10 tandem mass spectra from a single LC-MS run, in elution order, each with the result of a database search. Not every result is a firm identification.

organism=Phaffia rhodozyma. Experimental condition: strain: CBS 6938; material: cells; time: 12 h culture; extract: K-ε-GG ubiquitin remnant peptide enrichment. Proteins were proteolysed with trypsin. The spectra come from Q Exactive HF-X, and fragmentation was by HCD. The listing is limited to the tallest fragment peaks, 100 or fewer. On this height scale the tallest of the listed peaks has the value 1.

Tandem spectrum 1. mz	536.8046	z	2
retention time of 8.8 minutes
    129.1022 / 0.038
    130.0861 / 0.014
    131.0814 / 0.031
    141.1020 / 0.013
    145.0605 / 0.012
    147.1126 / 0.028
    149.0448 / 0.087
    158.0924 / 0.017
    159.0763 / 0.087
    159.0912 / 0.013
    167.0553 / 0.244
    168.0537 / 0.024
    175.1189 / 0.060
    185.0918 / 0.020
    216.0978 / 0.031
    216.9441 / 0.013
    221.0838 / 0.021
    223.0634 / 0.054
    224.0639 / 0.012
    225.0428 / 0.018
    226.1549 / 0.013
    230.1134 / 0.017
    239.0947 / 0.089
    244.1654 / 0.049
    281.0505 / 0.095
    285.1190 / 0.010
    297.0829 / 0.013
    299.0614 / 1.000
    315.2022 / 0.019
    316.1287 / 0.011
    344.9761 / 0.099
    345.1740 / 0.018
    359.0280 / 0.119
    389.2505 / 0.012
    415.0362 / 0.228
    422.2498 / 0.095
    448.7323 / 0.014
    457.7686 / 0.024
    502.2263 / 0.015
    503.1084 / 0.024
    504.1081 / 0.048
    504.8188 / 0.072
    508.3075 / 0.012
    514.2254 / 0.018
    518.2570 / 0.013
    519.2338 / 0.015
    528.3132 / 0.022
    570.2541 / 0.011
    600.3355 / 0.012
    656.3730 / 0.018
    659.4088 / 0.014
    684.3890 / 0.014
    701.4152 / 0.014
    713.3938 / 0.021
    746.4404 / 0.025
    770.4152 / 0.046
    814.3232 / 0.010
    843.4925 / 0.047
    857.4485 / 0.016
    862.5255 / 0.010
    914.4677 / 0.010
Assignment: SAAPSSVTKPK
Match confidence: 0.90
Other candidates: nothing close
Precursor mass error: +2.1 ppm | Order not fixed by the main ion series: S1-A2, S6-K9
Assignments:
129.1022,y1-H2O+
130.0861,y1-NH3+
131.0814,a2+
147.1126,y1+
159.0763,b2+
226.1549,y2-H2O+
230.1134,b3+
244.1654,y2+
422.2498,y8++
457.7686,y9++
659.4088,y6+
746.4404,y7+
843.4925,y8+

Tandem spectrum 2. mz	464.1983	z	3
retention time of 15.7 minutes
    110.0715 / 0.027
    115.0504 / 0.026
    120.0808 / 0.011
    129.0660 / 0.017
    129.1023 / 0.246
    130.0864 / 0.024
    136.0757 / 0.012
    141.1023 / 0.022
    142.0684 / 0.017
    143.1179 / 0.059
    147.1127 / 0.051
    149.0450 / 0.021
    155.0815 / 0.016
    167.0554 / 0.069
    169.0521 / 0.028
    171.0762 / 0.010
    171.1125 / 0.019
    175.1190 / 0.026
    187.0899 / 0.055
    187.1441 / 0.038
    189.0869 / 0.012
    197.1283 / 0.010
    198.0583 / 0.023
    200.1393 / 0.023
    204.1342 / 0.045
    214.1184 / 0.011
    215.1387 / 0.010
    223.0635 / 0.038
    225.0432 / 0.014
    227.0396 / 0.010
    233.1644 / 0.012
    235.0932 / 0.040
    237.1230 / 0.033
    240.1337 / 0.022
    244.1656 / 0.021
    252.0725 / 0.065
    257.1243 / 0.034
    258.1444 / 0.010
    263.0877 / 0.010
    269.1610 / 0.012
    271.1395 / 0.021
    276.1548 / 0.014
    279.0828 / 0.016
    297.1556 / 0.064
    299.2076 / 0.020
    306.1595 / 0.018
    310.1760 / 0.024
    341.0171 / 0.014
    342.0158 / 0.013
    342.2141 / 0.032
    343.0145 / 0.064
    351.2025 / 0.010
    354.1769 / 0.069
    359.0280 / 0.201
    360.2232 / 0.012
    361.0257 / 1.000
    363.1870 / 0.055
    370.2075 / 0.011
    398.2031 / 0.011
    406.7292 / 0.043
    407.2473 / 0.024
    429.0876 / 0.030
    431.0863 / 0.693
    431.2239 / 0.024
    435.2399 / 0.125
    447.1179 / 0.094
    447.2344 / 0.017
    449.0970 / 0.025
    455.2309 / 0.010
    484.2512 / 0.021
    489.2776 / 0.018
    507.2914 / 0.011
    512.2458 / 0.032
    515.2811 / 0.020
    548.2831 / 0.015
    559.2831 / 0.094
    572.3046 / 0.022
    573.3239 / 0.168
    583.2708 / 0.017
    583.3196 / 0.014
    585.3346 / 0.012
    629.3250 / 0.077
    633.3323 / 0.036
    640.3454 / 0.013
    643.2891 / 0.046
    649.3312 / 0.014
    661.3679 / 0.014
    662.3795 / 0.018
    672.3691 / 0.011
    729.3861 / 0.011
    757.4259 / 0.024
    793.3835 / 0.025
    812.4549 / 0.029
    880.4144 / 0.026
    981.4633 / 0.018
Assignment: MMM[Oxidation]TSGSTTHYK
Match confidence: 0.40
Other candidates: M[Oxidation]MMTSGSTTHYK [0.35]; MM[Oxidation]MTSGSTTHYK [0.15]
Too few site-determining ions to place the modification firmly.
Assignments, taking the likeliest candidate:
110.0715,H immonium
129.1023,y1-H2O+
130.0864,y1-NH3+
136.0757,Y immonium
147.1127,y1+
235.0932,a2+
263.0877,b2+
310.1760,y2+
447.2344,y3+
548.2831,y4+
649.3312,y5+
793.3835,y7+
880.4144,y8+
981.4633,y9+

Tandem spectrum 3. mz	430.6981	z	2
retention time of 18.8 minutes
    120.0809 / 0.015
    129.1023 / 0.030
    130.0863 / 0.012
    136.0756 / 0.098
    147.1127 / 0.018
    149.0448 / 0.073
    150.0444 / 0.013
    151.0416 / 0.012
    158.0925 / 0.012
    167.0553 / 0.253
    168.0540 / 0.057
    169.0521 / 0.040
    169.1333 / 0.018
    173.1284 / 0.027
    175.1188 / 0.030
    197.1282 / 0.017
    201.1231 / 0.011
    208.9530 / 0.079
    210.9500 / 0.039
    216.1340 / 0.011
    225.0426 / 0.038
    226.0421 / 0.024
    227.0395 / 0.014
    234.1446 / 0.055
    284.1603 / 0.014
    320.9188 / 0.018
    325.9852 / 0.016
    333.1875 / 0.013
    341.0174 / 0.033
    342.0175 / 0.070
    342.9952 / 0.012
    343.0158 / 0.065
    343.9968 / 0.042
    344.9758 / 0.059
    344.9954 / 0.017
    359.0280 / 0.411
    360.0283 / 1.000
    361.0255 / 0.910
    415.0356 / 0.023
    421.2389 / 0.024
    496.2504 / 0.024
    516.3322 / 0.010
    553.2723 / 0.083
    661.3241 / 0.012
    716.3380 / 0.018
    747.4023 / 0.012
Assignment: GSYGYTGR
Match confidence: 0.90
Other candidates: nothing close
Precursor mass error: -0.9 ppm | Order not fixed by the main ion series: G1-S2, T6-G7
Assignments:
136.0756,Y immonium
158.0925,y1-NH3+
175.1188,y1+
333.1875,y3+
496.2504,y4+
553.2723,y5+
716.3380,y6+

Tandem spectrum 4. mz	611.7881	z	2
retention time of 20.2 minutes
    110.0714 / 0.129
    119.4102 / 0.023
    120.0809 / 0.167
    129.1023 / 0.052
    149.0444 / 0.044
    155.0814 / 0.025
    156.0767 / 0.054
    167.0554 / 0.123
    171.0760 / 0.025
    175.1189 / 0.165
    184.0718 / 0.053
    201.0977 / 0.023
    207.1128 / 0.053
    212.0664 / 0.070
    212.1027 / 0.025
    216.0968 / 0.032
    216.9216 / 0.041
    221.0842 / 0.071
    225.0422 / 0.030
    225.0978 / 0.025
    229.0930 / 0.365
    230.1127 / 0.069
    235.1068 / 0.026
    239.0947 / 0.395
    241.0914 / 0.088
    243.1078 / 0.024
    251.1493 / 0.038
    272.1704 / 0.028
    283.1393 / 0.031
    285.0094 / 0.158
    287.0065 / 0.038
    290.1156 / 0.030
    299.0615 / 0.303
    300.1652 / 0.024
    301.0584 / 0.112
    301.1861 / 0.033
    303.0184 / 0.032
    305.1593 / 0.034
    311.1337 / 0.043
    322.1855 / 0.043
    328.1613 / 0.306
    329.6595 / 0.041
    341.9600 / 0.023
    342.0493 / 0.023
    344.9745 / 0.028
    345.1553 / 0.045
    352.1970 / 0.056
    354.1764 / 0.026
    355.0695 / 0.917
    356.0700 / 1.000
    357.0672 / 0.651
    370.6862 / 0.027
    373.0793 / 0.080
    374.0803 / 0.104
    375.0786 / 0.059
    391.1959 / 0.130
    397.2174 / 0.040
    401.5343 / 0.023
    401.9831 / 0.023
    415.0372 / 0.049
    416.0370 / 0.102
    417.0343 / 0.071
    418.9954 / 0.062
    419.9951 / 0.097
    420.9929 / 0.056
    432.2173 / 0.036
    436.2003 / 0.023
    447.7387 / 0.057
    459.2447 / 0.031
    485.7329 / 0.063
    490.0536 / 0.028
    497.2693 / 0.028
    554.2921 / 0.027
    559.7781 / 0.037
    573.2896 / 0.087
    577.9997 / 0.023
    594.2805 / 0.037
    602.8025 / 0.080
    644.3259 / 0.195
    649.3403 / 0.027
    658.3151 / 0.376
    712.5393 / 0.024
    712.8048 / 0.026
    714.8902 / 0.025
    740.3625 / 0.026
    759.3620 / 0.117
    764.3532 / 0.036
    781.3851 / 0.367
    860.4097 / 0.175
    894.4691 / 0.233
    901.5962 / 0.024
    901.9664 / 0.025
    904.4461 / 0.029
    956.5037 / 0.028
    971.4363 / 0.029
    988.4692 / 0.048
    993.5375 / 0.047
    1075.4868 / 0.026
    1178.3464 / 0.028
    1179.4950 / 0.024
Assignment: FSQTTPEQER
Match confidence: 0.90
Other candidates: nothing close
Precursor mass error: -0.8 ppm | Order not fixed by the main ion series: F1-S2, P6-E7, Q8-E9
Assignments:
120.0809,F immonium
175.1189,y1+
207.1128,a2+
235.1068,b2+
329.6595,y5++
345.1553,b3-H2O+
432.2173,y3+
485.7329,y8-H2O++
658.3151,y5+
759.3620,y6+
860.4097,y7+
971.4363,y8-NH3+
988.4692,y8+

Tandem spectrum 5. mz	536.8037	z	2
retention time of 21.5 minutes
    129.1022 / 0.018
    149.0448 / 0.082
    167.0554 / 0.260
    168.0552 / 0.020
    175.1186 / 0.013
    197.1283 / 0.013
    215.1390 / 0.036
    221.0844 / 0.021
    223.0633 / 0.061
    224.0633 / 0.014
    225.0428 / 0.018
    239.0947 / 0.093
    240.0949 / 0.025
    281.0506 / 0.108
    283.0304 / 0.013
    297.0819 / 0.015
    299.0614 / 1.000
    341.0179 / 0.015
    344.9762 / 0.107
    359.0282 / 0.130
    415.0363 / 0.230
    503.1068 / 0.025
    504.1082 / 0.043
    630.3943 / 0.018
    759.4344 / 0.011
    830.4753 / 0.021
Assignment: EIAEAK[GG]LGK
Match confidence: 0.70
Other candidates: EIAEAKLGK[GG] [0.15]
Too few site-determining ions to place the modification firmly.
Assignments, taking the likeliest candidate:
129.1022,y1-H2O+
215.1390,a2+
630.3943,y5+
759.4344,y6+
830.4753,y7+

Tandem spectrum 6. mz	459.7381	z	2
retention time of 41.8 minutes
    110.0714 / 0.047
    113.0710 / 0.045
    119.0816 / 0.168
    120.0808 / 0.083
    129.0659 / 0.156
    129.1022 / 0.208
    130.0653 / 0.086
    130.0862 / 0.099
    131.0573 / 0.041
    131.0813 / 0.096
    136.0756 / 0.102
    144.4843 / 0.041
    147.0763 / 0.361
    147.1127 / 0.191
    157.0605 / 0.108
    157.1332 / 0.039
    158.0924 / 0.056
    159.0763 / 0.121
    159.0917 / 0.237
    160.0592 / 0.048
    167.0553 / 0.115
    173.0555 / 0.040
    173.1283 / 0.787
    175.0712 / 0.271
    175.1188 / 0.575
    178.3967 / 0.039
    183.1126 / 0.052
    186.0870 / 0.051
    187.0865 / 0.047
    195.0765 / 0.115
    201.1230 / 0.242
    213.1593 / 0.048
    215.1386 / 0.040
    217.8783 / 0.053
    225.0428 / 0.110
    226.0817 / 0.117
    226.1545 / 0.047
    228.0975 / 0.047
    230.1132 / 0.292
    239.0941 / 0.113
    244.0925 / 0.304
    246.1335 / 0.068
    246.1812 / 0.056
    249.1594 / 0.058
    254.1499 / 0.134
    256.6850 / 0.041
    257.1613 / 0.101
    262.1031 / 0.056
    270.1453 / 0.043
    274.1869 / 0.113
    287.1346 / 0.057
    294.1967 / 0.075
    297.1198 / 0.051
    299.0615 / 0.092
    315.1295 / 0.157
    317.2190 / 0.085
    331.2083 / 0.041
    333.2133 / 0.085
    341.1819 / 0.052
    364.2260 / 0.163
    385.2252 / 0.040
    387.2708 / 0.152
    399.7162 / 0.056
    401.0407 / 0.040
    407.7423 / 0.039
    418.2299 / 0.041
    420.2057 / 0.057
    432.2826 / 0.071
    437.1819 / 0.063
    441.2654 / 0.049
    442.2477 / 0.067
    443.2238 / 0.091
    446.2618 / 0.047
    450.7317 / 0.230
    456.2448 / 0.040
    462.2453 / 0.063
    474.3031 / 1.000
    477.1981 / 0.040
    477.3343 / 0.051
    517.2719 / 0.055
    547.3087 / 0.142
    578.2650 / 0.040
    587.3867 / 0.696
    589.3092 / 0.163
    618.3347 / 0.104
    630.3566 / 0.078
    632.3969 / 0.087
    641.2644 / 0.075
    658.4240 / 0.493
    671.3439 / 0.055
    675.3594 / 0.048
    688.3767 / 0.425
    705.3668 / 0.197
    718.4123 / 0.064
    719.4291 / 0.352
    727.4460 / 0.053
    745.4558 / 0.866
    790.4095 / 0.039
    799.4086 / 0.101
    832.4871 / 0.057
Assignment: QGWTEGLK
Match confidence: 0.90
Other candidates: nothing close
Precursor mass error: +1.1 ppm | Order not fixed by the main ion series: G6-L7
Assignments:
129.1022,y1-H2O+
130.0862,y1-NH3+
147.1127,y1+
158.0924,a2+
159.0917,W immonium
186.0870,b2+
317.2190,y3+
446.2618,y4+
450.7317,parent-H2O++
547.3087,y5+
641.2644,b6-H2O+
790.4095,y7+
Another precursor seems to contribute: SSSALSIVR (2+), giving b2+ 175.0712, y1+ 175.1188, b3+ 262.1031, y2+ 274.1869, y3+ 387.2708, y4+ 474.3031, y5+ 587.3867, y6+ 658.4240, y7+ 745.4558, y8+ 832.4871

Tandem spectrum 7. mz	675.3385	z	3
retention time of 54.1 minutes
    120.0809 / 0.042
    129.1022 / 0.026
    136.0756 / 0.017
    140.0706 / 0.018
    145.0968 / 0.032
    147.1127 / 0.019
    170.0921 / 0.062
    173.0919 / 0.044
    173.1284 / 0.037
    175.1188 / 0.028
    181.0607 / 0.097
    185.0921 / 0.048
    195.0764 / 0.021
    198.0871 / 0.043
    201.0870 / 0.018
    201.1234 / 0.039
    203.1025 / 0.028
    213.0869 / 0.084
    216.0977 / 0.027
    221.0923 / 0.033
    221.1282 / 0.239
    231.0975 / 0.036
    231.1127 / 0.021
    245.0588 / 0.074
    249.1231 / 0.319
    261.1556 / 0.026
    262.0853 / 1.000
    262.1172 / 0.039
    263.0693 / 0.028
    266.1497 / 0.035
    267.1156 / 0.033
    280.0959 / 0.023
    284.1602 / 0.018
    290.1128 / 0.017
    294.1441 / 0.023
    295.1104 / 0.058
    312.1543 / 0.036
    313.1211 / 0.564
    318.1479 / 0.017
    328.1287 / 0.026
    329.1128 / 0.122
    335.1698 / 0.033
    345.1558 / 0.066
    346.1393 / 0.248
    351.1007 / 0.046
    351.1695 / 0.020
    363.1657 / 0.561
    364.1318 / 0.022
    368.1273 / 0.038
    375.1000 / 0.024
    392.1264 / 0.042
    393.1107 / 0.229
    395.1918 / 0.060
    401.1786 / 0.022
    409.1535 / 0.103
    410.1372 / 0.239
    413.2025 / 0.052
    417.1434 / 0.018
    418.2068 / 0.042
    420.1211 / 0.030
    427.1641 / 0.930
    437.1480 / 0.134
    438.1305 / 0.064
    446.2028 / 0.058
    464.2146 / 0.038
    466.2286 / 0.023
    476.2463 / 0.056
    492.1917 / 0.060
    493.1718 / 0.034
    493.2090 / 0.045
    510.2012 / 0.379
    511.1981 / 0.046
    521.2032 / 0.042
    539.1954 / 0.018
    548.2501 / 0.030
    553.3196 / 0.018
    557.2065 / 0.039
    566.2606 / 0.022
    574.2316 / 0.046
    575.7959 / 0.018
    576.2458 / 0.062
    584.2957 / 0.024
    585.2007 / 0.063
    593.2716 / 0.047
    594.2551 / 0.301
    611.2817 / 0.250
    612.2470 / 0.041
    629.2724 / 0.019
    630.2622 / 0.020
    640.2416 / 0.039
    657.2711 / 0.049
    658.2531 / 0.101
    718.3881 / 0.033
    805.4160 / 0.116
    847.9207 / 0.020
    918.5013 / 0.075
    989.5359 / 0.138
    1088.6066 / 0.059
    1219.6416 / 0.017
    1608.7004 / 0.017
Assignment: ETVTAESSMVALSK[GG]SQNK
Match confidence: 0.80
Other candidates: ETVTAESSMVALSKSQNK[GG] [0.10]
Too few site-determining ions to place the modification firmly.
Assignments, taking the likeliest candidate:
129.1022,y1-H2O+
147.1127,y1+
203.1025,a2+
213.0869,b2-H2O+
231.0975,b2+
261.1556,y2+
312.1543,b3-H2O+
413.2025,b4-H2O+
476.2463,y4+
718.3881,y5+
805.4160,y6+
847.9207,y15++
918.5013,y7+
989.5359,y8+
1088.6066,y9+
1219.6416,y10+

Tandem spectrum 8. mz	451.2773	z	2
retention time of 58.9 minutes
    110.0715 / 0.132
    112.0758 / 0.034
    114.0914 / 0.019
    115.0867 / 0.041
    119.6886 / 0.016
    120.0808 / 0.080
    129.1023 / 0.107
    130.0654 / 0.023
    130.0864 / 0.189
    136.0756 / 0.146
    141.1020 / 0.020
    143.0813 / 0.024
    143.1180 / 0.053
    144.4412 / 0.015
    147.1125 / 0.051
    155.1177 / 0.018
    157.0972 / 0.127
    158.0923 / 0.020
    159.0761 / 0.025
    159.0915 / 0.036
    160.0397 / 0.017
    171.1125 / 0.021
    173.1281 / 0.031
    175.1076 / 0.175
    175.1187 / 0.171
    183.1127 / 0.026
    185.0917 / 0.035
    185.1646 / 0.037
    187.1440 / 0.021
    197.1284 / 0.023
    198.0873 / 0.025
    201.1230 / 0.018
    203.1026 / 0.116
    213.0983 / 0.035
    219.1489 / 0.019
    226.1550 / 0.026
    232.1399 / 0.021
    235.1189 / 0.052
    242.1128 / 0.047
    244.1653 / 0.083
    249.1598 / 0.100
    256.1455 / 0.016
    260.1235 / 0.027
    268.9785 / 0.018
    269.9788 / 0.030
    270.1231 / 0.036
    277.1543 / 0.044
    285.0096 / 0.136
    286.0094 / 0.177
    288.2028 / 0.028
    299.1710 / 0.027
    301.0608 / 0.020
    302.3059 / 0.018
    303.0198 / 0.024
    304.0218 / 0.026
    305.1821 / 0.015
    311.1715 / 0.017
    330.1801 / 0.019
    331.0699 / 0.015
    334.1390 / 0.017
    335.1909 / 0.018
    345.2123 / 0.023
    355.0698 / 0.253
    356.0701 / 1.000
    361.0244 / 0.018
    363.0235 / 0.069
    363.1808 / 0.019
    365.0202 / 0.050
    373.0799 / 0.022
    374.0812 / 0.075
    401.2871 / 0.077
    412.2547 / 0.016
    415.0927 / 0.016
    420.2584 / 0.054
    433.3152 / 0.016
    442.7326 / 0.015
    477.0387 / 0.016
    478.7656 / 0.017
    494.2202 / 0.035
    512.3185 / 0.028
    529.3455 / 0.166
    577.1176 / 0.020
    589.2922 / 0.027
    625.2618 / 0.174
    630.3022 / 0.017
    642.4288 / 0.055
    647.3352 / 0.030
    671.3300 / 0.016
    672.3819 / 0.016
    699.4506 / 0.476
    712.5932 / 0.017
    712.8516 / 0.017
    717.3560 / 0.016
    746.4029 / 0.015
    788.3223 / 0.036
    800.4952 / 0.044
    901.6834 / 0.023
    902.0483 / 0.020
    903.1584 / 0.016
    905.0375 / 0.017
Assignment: TTGLQLLR
Match confidence: 0.99
Other candidates: nothing close
Precursor mass error: +0.9 ppm | Order not fixed by the main ion series: none
Assignments:
158.0923,y1-NH3+
175.1076,a2+
175.1187,y1+
185.0917,b2-H2O+
203.1026,b2+
242.1128,b3-H2O+
260.1235,b3+
288.2028,y2+
299.1710,int(GLQ)
401.2871,y3+
412.2547,int(GLQL)
512.3185,y4-NH3+
529.3455,y4+
642.4288,y5+
699.4506,y6+
800.4952,y7+
Another precursor seems to contribute: LYMMMGR (2+), giving y2+ 232.1399, b2+ 277.1543, y3+ 363.1808, y4+ 494.2202, y5+ 625.2618, y6+ 788.3223

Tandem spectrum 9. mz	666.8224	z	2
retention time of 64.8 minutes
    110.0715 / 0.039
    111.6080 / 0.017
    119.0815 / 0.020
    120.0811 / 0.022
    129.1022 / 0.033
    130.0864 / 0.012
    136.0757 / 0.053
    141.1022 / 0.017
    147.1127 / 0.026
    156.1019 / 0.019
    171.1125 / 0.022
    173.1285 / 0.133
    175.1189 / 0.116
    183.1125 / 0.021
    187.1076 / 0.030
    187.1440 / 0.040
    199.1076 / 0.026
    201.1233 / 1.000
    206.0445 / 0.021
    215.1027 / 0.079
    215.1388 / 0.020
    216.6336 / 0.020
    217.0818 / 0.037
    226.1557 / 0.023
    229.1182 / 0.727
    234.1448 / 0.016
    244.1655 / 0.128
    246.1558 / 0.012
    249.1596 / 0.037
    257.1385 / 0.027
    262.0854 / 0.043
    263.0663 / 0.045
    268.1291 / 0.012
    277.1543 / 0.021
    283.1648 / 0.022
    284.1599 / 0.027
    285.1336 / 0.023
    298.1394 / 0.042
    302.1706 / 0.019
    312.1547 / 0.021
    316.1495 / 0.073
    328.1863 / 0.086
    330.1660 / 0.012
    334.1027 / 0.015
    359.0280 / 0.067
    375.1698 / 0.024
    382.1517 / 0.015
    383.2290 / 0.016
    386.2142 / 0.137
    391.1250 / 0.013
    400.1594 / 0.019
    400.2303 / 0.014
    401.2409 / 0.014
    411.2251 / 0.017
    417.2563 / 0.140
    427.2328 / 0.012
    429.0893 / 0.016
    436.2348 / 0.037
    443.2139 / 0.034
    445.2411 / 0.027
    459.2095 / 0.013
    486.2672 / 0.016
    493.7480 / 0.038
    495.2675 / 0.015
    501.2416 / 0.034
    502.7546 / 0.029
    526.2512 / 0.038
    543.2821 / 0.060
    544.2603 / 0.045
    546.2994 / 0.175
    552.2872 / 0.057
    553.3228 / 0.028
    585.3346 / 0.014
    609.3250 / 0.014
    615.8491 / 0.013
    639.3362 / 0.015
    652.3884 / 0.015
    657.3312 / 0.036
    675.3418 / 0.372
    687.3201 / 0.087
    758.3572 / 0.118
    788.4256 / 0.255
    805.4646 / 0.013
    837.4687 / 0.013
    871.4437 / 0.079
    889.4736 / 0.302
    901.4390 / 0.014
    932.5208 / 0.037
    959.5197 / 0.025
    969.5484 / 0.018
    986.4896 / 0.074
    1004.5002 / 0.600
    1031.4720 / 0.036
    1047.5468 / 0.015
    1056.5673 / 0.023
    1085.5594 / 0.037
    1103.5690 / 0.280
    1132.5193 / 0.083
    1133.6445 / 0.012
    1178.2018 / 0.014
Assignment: TVTC[Carbamidomethyl]LAWDGPGR
Match confidence: 0.99
Other candidates: nothing close
Precursor mass error: +0.8 ppm | Order not fixed by the main ion series: T1-V2, G9-G11
Assignments:
173.1285,a2+
175.1189,y1+
183.1125,b2-H2O+
201.1233,b2+
284.1599,b3-H2O+
302.1706,b3+
375.1698,int(TC[Carbamidomethyl]L)
386.2142,y4+
501.2416,y5+
687.3201,y6+
758.3572,y7+
871.4437,y8+
1031.4720,y9+
1132.5193,y10+

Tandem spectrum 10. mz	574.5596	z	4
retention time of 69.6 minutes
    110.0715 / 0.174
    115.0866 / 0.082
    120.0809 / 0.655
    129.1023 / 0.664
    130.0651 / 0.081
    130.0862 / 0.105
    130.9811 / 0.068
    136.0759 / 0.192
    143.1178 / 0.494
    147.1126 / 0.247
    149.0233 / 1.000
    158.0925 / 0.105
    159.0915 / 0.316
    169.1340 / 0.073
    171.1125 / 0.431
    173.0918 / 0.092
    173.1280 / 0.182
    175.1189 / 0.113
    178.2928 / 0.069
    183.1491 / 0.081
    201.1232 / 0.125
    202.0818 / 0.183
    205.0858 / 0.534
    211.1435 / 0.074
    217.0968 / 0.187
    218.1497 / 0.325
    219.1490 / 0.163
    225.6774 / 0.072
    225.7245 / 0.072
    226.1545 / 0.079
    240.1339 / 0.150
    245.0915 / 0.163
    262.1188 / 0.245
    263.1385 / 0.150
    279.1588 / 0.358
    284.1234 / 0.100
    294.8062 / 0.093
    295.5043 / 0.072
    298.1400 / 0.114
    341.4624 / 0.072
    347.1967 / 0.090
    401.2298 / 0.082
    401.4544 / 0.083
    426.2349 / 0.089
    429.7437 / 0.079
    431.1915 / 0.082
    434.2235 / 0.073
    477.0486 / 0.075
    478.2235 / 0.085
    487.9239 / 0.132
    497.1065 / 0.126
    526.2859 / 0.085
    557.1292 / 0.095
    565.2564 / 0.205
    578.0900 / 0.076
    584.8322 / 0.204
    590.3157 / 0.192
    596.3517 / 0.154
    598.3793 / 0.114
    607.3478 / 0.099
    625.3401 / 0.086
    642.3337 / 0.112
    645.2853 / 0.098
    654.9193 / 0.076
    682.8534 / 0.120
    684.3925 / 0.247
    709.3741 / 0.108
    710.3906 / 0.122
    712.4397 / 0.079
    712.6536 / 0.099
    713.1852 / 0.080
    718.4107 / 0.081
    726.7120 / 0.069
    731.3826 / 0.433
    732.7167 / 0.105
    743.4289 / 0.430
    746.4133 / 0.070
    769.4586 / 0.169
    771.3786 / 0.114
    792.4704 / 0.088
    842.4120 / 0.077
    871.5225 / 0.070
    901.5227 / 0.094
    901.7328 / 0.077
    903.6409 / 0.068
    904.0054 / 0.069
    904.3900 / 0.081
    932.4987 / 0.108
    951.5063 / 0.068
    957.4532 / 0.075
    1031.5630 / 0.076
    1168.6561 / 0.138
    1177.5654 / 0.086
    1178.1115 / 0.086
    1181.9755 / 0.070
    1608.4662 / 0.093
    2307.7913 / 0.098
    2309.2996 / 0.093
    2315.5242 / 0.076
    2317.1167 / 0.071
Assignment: VATVSGHFAAWPAEKPIVTDAK
Match confidence: 0.90
Other candidates: nothing close
Precursor mass error: +1.5 ppm | Order not fixed by the main ion series: T3-V4, S5-W11, P12-E14, P16-V18, T19-D20
Assignments:
110.0715,H immonium
120.0809,F immonium
129.1023,y1-H2O+
130.0862,y1-NH3+
143.1178,a2+
147.1126,y1+
159.0915,W immonium
171.1125,b2+
201.1232,y2-NH3+
218.1497,y2+
298.1400,int(PAE)
426.2349,int(PAEK)
434.2235,y4+
526.2859,int(PIVTD)
584.8322,y11++
642.3337,y18+++
732.7167,y21+++
743.4289,y7+
871.5225,y8+
1168.6561,y11+